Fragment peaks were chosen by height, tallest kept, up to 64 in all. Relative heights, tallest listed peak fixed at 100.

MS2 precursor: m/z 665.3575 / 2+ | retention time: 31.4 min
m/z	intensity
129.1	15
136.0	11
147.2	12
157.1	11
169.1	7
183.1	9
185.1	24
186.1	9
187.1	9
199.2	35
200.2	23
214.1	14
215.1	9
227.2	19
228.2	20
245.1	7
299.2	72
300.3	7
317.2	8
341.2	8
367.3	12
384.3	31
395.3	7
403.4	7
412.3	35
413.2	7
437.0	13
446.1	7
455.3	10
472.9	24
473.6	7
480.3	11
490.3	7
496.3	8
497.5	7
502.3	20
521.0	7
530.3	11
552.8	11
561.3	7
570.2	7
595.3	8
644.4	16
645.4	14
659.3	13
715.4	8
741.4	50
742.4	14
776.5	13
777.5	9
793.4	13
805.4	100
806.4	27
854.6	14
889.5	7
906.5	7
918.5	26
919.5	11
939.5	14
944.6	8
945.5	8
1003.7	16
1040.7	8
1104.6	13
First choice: LANIIPM(ox)EDAVK (confidence 99%)
Modified residues: oxidation on M7
Precursor error: -0.4 ppm
Intensity explained: 42%
Cleavages seen: 7 of 11
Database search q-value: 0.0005
Protein match: Pyruvate:ferredoxin oxidoreductase (Ccel_1164, B8I021)
Organism: Ruminiclostridium cellulolyticum
Peak annotations: y1 at 147.2; y3 at 317.2; y5 at 561.3; y7 at 805.4; y7^2+ at 403.4; y8 at 918.5; b2 at 185.1; b3 at 299.2; b4 at 412.3; y1-H2O at 129.1; y2-H2O at 228.2; b4-NH3 at 395.3; a2 at 157.1; a4 at 384.3; b4 M+1 at 413.2; y7 M+1 at 806.4; y8 M+1 at 919.5

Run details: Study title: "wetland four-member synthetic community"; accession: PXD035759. Sample conditions: organism: Ruminiclostridium cellulolyticum + Desulfovibrio vulgaris + Methanospirillum hungatei + Methanosaeta concilii; strain: H10 + Hildenborough + JF-1 + GP6; material: cells (quad-culture cell pellet); medium: modified VM medium with 10 g/L cellulose. Peptides were produced with trypsin as the protease. Tandem mass spectra were obtained on LTQ Orbitrap Elite by means of HCD fragmentation. Fragment m/z values are accurate only to about 0.5.